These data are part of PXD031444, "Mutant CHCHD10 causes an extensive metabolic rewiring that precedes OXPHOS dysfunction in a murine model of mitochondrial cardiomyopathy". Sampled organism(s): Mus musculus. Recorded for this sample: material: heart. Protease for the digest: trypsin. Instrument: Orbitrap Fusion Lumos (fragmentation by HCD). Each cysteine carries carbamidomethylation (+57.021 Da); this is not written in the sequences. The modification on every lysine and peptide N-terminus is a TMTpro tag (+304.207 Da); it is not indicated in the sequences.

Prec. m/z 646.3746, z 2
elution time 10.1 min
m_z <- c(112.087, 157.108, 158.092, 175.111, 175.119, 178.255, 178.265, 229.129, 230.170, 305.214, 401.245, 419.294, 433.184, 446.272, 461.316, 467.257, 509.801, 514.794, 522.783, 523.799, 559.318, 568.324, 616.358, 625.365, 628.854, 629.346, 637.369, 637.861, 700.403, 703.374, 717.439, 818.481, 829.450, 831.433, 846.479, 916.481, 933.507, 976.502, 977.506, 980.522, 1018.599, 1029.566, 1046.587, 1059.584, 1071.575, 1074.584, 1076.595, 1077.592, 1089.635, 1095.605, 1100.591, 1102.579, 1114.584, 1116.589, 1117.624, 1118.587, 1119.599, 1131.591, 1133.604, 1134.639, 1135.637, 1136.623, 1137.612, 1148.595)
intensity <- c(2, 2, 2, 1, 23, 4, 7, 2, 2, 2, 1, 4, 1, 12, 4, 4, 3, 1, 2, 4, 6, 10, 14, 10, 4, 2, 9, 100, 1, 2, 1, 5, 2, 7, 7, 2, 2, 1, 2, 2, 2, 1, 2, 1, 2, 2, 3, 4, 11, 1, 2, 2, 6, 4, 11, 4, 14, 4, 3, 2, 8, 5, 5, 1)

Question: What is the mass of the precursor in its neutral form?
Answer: 1290.735 Da, from (m/z − 1.00728) × 2.

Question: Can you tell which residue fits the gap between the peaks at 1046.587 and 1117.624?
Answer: The gap amounts to 71.037; the matching residue is alanine (A) at residue mass 71.037.

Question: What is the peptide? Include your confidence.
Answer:
#1 RQQESLAR	99%

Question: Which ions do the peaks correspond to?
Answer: 112.087 [imm R-17], 157.108 [y1-18], 158.092 [y1-17], 175.119 [y1], 229.129 [y2-17], 305.214 [whole tag], 446.272 [y4], 461.316 [b1], 467.257 [b5^2+], 514.794 [b6-18^2+], 523.799 [b6^2+], 559.318 [b7^2+], 637.369 [precursor-18^2+], 637.861 [precursor-17^2+], 700.403 [b3-17], 703.374 [y6], 717.439 [b3], 818.481 [a4], 829.450 [b4-17], 831.433 [y7], 846.479 [b4], 916.481 [b5-17], 933.507 [b5], 1018.599 [a6], 1029.566 [b6-17], 1046.587 [b6], 1089.635 [a7], 1117.624 [b7]

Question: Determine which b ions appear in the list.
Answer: b1, b3, b4, b5, b6 and b7.